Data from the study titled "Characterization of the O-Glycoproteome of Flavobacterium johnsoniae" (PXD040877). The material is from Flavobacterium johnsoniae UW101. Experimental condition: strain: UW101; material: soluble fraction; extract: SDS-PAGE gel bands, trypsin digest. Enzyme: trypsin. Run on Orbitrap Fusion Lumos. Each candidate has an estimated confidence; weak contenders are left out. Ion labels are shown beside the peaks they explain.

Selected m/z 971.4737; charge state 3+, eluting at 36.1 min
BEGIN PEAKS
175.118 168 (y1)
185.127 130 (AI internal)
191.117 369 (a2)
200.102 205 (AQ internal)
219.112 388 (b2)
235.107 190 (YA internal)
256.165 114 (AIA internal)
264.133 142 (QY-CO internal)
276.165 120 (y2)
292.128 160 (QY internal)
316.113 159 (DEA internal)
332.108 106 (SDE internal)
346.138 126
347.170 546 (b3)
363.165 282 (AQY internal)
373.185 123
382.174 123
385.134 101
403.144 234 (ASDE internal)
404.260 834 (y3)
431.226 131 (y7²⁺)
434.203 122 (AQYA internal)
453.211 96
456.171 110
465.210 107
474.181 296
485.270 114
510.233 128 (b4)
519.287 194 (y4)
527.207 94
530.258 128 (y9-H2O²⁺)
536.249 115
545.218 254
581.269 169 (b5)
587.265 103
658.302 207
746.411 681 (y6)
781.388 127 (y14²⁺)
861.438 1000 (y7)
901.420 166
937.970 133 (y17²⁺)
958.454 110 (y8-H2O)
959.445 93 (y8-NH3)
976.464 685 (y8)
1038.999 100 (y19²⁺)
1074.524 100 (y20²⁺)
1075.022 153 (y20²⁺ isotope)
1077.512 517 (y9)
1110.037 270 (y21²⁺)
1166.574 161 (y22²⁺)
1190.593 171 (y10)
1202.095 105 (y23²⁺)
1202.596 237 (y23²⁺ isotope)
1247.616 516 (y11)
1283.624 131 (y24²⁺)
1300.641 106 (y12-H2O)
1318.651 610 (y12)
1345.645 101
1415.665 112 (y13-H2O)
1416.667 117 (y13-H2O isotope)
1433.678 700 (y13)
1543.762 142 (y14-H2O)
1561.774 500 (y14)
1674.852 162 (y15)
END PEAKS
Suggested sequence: FAQYAIAASDEAIKDAGLTN(deam)DNIDKTR, probability 99%
Formula: C125H198N34O46; Calculated mass: 2911.4199 Da; Mass error: -7.1 ppm; Cleavages seen: 22 of 26; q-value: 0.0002; From protein: 3-oxoacyl-[acyl-carrier-protein] synthase 2 (Fjoh_1138, A5FKU8); Residues: 87-113